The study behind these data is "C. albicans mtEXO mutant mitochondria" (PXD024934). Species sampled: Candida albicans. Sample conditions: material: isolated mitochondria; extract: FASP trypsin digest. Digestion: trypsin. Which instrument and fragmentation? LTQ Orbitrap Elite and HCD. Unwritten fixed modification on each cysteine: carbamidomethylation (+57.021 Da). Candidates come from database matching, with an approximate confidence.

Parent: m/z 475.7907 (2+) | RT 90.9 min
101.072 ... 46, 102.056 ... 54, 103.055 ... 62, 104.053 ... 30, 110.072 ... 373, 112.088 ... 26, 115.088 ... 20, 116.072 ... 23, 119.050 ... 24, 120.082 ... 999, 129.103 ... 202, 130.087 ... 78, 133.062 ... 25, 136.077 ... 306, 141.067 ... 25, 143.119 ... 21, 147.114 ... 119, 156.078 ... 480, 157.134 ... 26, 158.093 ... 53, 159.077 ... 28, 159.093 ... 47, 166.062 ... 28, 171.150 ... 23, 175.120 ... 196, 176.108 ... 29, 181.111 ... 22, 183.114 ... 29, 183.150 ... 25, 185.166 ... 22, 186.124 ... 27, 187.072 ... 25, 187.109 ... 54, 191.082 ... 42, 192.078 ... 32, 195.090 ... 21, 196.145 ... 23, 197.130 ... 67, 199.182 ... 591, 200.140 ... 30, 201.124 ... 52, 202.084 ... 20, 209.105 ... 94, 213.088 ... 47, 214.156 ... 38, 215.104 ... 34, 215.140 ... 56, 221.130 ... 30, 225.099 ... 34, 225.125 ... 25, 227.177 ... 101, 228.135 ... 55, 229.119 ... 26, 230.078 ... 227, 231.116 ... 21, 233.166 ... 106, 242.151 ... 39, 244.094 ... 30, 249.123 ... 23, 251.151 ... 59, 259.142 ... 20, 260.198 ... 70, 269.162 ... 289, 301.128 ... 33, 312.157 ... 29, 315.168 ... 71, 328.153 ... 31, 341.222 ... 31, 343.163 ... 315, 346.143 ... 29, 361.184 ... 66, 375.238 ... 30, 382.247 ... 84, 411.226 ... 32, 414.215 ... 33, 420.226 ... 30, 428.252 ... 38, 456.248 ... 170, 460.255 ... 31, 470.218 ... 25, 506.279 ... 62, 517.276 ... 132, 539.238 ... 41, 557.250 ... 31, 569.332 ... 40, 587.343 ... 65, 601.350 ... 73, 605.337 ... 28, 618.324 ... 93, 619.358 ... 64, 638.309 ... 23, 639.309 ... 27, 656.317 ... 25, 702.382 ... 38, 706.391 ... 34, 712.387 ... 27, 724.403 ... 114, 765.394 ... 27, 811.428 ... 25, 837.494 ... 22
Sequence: LIDNIILH (99%)
Modifications: none
Chemical formula: C44H75N11O12
Mass error: +7.5 ppm
Cleavages seen: 6 of 7
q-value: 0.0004
Annotated peaks: 199.182 -> a2+ | 156.078 -> y1+ | 110.072 -> imm. H | 343.163 -> internal IDN | 269.162 -> y2+ | 456.248 -> b4+ | 724.403 -> y6+ | 227.177 -> b2+ | 382.247 -> y3+ | 251.151 -> y2-H2O+ | 569.332 -> b5+ | 428.252 -> a4+ | 706.391 -> y6-H2O+ | 341.222 -> internal NII | 837.494 -> y7+